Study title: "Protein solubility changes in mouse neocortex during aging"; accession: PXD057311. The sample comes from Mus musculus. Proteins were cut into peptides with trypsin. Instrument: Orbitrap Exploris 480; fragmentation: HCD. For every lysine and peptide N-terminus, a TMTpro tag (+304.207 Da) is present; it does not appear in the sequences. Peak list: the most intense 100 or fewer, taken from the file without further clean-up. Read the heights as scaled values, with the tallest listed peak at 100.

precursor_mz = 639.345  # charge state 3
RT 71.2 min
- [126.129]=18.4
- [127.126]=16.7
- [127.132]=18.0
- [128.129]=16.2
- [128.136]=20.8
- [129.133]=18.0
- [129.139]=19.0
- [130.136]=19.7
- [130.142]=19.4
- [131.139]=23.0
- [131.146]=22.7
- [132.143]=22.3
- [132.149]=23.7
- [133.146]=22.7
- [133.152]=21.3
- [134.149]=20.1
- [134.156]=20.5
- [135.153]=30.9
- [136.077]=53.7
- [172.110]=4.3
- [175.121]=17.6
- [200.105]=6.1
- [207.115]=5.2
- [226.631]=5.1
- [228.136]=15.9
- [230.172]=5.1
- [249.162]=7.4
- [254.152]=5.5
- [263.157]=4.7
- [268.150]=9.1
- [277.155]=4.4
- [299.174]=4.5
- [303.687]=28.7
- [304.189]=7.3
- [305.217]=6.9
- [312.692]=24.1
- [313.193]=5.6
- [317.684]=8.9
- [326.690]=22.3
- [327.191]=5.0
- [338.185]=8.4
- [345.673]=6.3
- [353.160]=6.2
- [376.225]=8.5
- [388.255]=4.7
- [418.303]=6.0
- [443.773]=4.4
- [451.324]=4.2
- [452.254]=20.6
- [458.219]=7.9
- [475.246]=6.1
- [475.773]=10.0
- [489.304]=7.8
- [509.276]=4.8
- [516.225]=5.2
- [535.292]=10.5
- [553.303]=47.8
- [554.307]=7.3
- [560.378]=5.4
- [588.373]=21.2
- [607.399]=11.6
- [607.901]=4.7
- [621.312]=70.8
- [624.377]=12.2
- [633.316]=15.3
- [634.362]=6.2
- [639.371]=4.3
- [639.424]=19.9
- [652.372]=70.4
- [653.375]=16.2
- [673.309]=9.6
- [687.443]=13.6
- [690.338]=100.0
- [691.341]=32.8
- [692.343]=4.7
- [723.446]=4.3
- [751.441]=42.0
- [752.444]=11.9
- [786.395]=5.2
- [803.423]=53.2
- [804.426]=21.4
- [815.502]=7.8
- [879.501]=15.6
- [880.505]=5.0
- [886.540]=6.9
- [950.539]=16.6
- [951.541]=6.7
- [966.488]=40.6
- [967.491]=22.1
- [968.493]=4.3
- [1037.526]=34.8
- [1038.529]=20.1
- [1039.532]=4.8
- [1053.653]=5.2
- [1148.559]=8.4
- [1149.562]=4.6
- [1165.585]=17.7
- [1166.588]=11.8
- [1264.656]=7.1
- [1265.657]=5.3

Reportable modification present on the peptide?
Yes. Modification(s): oxidation on M1.

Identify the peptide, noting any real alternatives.
M[Oxidation]TVVQAYIGGTHYR - almost certain, 99%

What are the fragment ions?
175.121 is y1 +R, 338.185 is y2 +Y, 475.246 is y3 +H, 633.316 is y5 +GT, 690.338 is y6 +G, 345.673 is y6(2+), 803.423 is y7 +I, 966.488 is y8 +Y, 1037.526 is y9 +A, 1165.585 is y10 +Q, 1264.656 is y11 +V, 452.254 is b1 +M[Oxidation], 553.303 is b2 +T, 652.372 is b3 +V, 751.441 is b4 +V, 879.501 is b5 +Q, 950.539 is b6 +A, 458.219 is y3-NH3, 673.309 is y6-NH3, 786.395 is y7-NH3, 1148.559 is y10-NH3, 489.304 is b2-CH4SO, 535.292 is b2-H2O, 588.373 is b3-CH4SO, 634.362 is b3-H2O, 687.443 is b4-CH4SO, 815.502 is b5-CH4SO, 886.540 is b6-CH4SO, 624.377 is a3, 723.446 is a4, 172.110 is int QA-CO, 200.105 is int QA, 228.136 is int VQ, 249.162 is int YI-CO, 277.155 is int YI, 299.174 is int VQA, 353.160 is int GGTH, 136.077 is immonium Y, 305.217 is whole tag, 126.129 is reporter, 127.126 is reporter, 127.132 is reporter, 128.129 is reporter, 128.136 is reporter, 129.133 is reporter, 129.139 is reporter, 130.136 is reporter, 130.142 is reporter, 131.139 is reporter, 131.146 is reporter, 132.143 is reporter, 132.149 is reporter, 133.146 is reporter, 133.152 is reporter, 134.149 is reporter, 134.156 is reporter, 135.153 is reporter, 554.307 is b2+i, 653.375 is b3+i, 691.341 is y6+i, 692.343 is y6+2i, 752.444 is b4+i, 804.426 is y7+i, 880.505 is b5+i, 951.541 is b6+i, 967.491 is y8+i, 968.493 is y8+2i, 1038.529 is y9+i, 1039.532 is y9+2i, 1149.562 is y10-NH3+i, 1166.588 is y10+i, 1265.657 is y11+i